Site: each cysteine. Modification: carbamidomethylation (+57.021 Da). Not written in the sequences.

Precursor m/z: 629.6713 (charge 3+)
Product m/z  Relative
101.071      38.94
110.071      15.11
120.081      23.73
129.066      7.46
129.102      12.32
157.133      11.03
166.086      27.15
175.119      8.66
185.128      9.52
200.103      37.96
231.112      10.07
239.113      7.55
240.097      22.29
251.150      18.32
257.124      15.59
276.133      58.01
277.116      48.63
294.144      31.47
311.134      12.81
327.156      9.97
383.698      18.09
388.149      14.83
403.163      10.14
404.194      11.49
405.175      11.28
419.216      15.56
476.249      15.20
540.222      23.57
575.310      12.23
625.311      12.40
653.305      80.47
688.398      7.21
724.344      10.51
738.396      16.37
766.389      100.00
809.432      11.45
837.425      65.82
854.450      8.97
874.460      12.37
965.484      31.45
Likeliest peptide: QKVCHLVGINVTDFTR, 50%
Neutral mass: 1885.992 Da
Interpreted peaks: y1 (175.12), y8 (965.48), b5 (653.31), b5++ (327.16), b6 (766.39), b6++ (383.70), b10++ (575.31), b13-NH3++ (724.34), a1 (101.07), a5 (625.31), a6 (738.40), imm(H) (110.07)

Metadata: Species listed for the study: Mus musculus and Rattus norvegicus. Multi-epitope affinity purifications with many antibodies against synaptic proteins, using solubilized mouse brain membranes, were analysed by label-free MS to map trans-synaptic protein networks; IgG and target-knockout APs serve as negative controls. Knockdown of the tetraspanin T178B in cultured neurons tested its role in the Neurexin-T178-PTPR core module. Recorded for this sample: material: brain membrane fraction; treatment: none (input membranes); method: Q Exactive HF-X, HCD top25. The digestion used trypsin. Precursor fragmentation: HCD.